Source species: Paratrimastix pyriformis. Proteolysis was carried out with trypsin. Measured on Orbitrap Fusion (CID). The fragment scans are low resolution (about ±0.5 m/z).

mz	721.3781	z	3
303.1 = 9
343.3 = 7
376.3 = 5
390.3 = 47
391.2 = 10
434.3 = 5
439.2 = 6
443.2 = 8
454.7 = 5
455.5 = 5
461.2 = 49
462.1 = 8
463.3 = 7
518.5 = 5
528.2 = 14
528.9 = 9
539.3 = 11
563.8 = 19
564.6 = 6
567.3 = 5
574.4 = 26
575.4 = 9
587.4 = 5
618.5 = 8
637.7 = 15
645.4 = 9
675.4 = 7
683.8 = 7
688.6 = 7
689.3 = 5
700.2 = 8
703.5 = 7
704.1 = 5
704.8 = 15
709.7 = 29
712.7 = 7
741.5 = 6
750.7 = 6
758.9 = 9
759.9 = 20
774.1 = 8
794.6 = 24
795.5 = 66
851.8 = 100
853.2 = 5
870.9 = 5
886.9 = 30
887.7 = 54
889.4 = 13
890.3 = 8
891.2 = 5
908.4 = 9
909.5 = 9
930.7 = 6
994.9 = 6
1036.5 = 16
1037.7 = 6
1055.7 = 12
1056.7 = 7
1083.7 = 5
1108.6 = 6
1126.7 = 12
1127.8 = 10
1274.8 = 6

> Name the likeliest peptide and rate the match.
[TMT6plex]-ITMLYGFAFDEALASQR
ID confidence: 0.99
Competing matches: none

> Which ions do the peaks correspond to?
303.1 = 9 y2
343.3 = 7 b1
376.3 = 5 none
390.3 = 47 y3
391.2 = 10 y3 isotope
434.3 = 5 none
439.2 = 6 none
443.2 = 8 y4-H2O
454.7 = 5 none
455.5 = 5 none
461.2 = 49 y4
462.1 = 8 y4 isotope
463.3 = 7 none
518.5 = 5 none
528.2 = 14 none
528.9 = 9 none
539.3 = 11 none
563.8 = 19 b8 2+
564.6 = 6 none
567.3 = 5 none
574.4 = 26 y5
575.4 = 9 none
587.4 = 5 none
618.5 = 8 none
637.7 = 15 b9 2+
645.4 = 9 y6
675.4 = 7 none
683.8 = 7 none
688.6 = 7 b4
689.3 = 5 none
700.2 = 8 none
703.5 = 7 none
704.1 = 5 none
704.8 = 15 none
709.7 = 29 none
712.7 = 7 none
741.5 = 6 none
750.7 = 6 none
758.9 = 9 none
759.9 = 20 b11 2+
774.1 = 8 none
794.6 = 24 y14 2+
795.5 = 66 none
851.8 = 100 b13 2+
853.2 = 5 none
870.9 = 5 none
886.9 = 30 b14 2+
887.7 = 54 none
889.4 = 13 y8
890.3 = 8 y8 isotope
891.2 = 5 none
908.4 = 9 b6
909.5 = 9 none
930.7 = 6 b15 2+
994.9 = 6 none
1036.5 = 16 y9
1037.7 = 6 none
1055.7 = 12 b7
1056.7 = 7 b7 isotope
1083.7 = 5 none
1108.6 = 6 none
1126.7 = 12 b8
1127.8 = 10 b8 isotope
1274.8 = 6 none